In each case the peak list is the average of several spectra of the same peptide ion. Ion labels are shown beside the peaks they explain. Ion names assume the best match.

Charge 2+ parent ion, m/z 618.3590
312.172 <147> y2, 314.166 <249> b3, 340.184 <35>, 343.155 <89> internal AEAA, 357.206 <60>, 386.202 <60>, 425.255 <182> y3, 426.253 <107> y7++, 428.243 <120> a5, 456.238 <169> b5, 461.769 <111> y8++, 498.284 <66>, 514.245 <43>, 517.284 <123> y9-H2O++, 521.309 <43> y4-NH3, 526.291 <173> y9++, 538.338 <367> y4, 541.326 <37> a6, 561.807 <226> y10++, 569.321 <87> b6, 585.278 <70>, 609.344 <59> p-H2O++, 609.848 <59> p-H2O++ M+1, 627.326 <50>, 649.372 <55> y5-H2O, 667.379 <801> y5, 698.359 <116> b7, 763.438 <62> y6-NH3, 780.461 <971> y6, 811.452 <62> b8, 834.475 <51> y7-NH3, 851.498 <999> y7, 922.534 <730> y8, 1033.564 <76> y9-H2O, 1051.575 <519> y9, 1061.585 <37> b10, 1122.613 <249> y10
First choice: LAEAALELLHR, confident
Share of listed intensity explained: 95%
Bond coverage: 10 of 10
Order not shown by the fragments: none

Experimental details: The sample was sourced from Zea mays. The method of fragmentation was CID.